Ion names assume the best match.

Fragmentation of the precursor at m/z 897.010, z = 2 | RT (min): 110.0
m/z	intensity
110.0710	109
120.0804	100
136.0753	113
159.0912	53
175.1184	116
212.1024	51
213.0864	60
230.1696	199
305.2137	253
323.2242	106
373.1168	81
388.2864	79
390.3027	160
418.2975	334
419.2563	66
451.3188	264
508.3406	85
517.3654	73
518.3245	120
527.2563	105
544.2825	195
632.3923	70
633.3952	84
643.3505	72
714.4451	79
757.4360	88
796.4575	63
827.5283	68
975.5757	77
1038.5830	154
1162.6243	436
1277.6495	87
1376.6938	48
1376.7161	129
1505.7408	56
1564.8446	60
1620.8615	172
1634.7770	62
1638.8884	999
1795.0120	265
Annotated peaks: [(175.1184, "y1"), (544.2825, "y5"), (643.3505, "y6"), (418.2975, "b1"), (517.3654, "b2"), (632.3923, "b3"), (527.2563, "y5-NH3"), (390.3027, "a1"), (136.0753, "imm(Y)"), (305.2137, "tag ion")]
Candidates: {"(+304.21)-LVDYLEIVPNTGR": 0.99}
Elemental formula: C75[13C]7H134N18[15N]2O24; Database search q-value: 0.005; Protein: F-box/WD repeat-containing protein 8 (Fbxw8, Q8BIA4); Species: Mus musculus; Precursor neutral mass: 1792.005 Da; Order taken from the database: Y4-I7, P9-G12

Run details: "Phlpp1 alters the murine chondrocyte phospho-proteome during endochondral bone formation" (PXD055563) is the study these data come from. Taxonomy: Mus musculus. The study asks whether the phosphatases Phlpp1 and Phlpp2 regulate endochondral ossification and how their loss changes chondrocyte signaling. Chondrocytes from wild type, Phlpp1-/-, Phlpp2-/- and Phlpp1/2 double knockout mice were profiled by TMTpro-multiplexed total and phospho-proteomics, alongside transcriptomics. Sample conditions: material: chondrocytes; extract: total protein (unenriched); fraction: 10. Protein cleavage by trypsin. Acquisition instrument: Orbitrap Fusion Lumos.